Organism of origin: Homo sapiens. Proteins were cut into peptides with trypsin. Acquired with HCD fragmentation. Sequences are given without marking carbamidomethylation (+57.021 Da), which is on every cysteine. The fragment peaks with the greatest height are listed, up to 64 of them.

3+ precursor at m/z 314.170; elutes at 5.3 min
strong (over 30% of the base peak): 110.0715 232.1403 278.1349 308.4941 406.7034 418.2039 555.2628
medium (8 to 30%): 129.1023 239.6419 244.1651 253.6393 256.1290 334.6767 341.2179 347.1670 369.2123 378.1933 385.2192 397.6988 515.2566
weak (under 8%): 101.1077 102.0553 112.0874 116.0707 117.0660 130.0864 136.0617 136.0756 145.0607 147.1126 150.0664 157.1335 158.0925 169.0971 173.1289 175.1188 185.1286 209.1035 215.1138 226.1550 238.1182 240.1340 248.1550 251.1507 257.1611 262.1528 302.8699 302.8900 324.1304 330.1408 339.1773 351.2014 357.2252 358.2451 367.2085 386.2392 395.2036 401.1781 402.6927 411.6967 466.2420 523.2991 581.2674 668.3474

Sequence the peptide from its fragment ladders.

The precursor at m/z 314.170, charge 3+, has a neutral mass of 939.488 Da.

y-ion ladder, read starting at the C-terminus, from H2O plus a proton (19.018):
y1 175.1188: +156.1010 = R
y2 232.1403: +57.0215 = G
y3 347.1670: +115.0267 = maybe D
y4 418.2039: +71.0369 = A
y5 555.2628: +137.0589 = H
y6 668.3474: +113.0846 = L/I
Last y -> MH+ (whole peptide): 272.15 = residues not identified by this step

b series from the N-terminal end, starting value H+ (1.007):
b? 386.2392: +385.2319 = residues not identified by this step
b? 523.2991: +137.0599 = H

Reading, N- to C-terminus: {272.15}LHA{115.0267}GR (unresolved stretches are given as masses). Each L may be isoleucine.

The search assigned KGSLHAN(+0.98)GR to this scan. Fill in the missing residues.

272.15 = KGS (calculated 272.148)
115.0267 = N(+0.98) (calculated 115.027)
Whole peptide: calculated 939.489 Da, measured 939.488.

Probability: 0.99
Explained peaks: 175.1188 -> y1 +R | 232.1403 -> y2 +G | 347.1670 -> y3 +N(+0.98) | 418.2039 -> y4 +A | 555.2628 -> y5 +H | 278.1349 -> y5²⁺ | 668.3474 -> y6 +L | 334.6767 -> y6²⁺ | 378.1933 -> y7²⁺ +S | 406.7034 -> y8²⁺ +G | 386.2392 -> b4 | 523.2991 -> b5 +H | 262.1528 -> b5²⁺ | 158.0925 -> y1-NH3 | 215.1138 -> y2-NH3 | 330.1408 -> y3-NH3 | 401.1781 -> y4-NH3 | 397.6988 -> y8-H2O²⁺ | 169.0971 -> b2-NH3 | 256.1290 -> b3-NH3 | 369.2123 -> b4-NH3 | 253.6393 -> b5-NH3²⁺ | 101.1077 -> a1 | 358.2451 -> a4 | 308.4941 -> prec-NH3³⁺ | 117.0660 -> internal GS-CO | 145.0607 -> internal GS | 209.1035 -> internal HA | 251.1507 -> internal LH | 324.1304 -> internal HAN(+0.98) | 395.2036 -> internal GSLH | 110.0715 -> H immonium | 112.0874 -> R-NH3 immonium